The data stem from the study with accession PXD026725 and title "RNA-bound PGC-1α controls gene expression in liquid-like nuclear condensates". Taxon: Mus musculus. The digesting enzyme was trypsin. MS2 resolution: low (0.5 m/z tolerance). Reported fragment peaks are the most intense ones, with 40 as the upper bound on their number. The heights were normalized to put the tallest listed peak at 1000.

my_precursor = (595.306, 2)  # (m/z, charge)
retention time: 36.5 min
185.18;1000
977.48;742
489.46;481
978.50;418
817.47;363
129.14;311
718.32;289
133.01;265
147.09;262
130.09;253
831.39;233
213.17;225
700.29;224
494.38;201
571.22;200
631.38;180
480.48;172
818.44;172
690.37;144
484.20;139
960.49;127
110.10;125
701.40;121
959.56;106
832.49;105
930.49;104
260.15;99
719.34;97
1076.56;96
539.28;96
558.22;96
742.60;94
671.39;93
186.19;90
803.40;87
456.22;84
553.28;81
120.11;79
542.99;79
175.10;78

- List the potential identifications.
  LVC[Carbamidomethyl]GEHSFIK - near certain

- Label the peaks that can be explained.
  110.10: imm(H); 120.11: imm(F); 129.14: y1-H2O+; 147.09: y1+; 185.18: a2+; 213.17: b2+; 260.15: y2+; 489.46: y8++; 494.38: y4+; 631.38: y5+; 817.47: y7+; 818.44: y7+ 13C; 930.49: b8+; 959.56: y8-H2O+; 960.49: y8-NH3+; 977.48: y8+; 978.50: y8+ 13C; 1076.56: y9+

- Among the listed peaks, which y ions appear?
  y1, y2, y4, y5, y7, y8 and y9.

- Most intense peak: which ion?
  For m/z 185.18, the assignment is a2+: the first 2 residues (LV), charge 1+, minus CO.

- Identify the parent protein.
  Interferon-activable protein 204 (Ifi204, P0DOV2), residues 402 to 411.

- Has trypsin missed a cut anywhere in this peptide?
  The peptide contains none.